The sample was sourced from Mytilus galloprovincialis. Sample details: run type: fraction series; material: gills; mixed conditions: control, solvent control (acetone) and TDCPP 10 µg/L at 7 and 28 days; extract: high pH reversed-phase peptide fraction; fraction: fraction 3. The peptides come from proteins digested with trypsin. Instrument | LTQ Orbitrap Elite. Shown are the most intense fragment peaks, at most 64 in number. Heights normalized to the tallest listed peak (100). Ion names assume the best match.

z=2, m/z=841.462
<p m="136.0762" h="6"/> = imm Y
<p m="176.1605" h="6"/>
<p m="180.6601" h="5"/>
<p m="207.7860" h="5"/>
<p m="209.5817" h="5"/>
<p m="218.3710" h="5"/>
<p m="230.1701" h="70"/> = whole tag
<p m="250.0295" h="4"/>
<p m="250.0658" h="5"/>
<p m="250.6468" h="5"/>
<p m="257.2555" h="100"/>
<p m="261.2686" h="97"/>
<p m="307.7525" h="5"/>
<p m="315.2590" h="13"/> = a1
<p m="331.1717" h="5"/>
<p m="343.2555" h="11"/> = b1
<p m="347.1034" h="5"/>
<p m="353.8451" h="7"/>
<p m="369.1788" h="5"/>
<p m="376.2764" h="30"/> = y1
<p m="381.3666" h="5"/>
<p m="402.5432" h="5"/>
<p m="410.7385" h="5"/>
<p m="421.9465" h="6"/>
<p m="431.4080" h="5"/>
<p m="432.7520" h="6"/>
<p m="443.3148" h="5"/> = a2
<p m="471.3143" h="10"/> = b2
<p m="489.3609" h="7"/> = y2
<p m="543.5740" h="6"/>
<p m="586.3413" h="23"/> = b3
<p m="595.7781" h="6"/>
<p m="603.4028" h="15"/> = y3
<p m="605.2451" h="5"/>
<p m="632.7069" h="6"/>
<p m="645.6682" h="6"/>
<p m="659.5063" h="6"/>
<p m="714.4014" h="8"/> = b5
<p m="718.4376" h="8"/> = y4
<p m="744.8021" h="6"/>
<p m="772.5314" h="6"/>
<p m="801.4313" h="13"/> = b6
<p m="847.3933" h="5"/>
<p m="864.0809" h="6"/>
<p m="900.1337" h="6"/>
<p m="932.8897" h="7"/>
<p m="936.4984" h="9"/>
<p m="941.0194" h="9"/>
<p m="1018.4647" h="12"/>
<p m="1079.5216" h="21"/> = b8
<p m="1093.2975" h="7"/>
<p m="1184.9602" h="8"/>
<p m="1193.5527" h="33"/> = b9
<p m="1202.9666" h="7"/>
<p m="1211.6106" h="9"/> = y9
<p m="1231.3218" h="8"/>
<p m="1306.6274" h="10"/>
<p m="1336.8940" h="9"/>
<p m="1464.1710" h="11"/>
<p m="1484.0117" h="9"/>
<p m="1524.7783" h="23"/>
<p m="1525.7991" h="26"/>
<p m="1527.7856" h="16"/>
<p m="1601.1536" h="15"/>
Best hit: (+229.16)-LQN(+0.98)GASYDNIK(+229.16) (confident)
Modified residues: a TMT 6/10/11-plex tag on the N-terminus, deamidation on N3 and a TMT 6/10/11-plex tag on K11; Molecular formula: C68[13C]8H122N16[15N]2O24; Theoretical neutral mass: 1680.9088 Da; Intensity explained: 34%; Bond coverage: 9 of 10; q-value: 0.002